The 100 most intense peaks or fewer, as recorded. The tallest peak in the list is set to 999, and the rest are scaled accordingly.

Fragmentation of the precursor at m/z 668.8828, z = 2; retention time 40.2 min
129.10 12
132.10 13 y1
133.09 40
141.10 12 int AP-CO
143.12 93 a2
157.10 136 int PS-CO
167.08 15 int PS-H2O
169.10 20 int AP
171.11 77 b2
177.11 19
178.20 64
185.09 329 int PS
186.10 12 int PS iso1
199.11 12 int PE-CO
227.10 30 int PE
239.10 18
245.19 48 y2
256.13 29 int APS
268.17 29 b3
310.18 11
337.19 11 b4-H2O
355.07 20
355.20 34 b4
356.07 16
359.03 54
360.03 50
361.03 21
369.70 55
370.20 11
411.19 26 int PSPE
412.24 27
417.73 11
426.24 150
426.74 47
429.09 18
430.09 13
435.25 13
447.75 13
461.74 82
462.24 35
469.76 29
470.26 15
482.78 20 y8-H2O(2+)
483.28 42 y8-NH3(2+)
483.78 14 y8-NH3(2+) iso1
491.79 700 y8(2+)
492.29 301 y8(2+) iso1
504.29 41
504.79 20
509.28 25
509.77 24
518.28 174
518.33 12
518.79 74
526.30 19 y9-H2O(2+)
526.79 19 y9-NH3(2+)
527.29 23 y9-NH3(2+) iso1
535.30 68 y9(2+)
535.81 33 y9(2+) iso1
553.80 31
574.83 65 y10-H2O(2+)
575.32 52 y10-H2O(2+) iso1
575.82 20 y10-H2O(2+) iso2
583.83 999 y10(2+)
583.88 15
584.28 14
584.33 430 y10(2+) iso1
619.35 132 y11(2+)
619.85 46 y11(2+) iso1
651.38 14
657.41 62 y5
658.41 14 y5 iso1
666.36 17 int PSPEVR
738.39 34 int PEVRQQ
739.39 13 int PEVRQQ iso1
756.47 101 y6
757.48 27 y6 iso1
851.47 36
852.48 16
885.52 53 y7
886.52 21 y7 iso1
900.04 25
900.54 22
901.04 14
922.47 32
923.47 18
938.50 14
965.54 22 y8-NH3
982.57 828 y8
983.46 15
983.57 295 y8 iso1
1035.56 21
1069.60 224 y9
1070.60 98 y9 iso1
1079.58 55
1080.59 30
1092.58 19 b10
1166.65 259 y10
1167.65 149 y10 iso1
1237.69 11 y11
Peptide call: VAPSPEVRQQLL
Confidence: confident, 99%
Modified residues: none | Chemical formula: C59H101N17O18 | Monoisotopic mass: 1335.7510 Da | Error: -0.0 ppm | Bond coverage: 9 of 11 | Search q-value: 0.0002 | Protein's organism: Physcomitrium patens

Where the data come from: Derived from Physcomitrium patens. Note that the peptides were measured with no protease digestion. Acquisition: HCD on Q Exactive HF.